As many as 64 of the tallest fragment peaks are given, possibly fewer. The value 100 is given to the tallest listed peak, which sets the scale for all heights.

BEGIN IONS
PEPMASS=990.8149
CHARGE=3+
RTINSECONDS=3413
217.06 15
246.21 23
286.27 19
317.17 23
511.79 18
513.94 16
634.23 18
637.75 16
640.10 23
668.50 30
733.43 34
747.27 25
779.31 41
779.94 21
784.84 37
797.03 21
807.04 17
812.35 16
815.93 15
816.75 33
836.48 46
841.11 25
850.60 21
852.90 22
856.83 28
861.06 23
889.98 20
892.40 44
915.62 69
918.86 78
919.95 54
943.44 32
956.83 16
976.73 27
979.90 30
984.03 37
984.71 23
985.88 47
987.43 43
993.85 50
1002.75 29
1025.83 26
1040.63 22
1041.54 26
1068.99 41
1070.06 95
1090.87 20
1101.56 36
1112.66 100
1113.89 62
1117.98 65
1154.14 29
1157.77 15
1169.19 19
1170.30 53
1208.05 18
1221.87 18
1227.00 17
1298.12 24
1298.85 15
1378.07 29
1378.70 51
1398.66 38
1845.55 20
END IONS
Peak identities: y(2)-H2O = 286.27, b(5) = 634.23, y(11)²⁺ = 637.75, y(6) = 733.43, b(6) = 747.27, y(21)³⁺ = 779.94, b(14)²⁺ = 784.84, b(24)³⁺ = 889.98, y(16)²⁺ = 915.62, y(17)²⁺ = 984.03, b(9)-NH3 = 987.43, y(18)²⁺ = 1040.63, y(19)²⁺ = 1068.99, y(20)²⁺ = 1112.66, b(21)-H2O²⁺ = 1154.14, y(21)²⁺ = 1169.19, b(22)²⁺ = 1227.00, y(23)²⁺ = 1298.12, y(24)²⁺ = 1378.07, b(25)²⁺ = 1398.66
Assignment: SKC[Carbamidomethyl]EELSGLHGQLQEARAENSQLTER
Posterior probability: 99%
Also possible: none
Monoisotopic mass: 2969.4261 Da | Mass error: -1.1 ppm | Matched intensity: 32% | Bonds covered: 14 of 25 | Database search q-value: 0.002 | Source protein: Ribosome-binding protein 1 (RRBP1, Q9P2E9) | Residues whose order the peaks leave open: S1-K2, G11-Q14, A16-N20, S21-Q22, L23-T24

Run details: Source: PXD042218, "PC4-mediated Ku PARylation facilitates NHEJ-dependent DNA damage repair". The origin of the sample is Homo sapiens. Recorded for this sample: strain: Huh7; material: cell lysate; treatment: immunoprecipitation with anti-PC4 antibody; extract: anti-PC4 immunoprecipitate. The peptides come from proteins digested with trypsin. Mass spectrometer Orbitrap Fusion, fragmentation HCD. Fragments were measured at unit resolution, so match them within 0.5 m/z.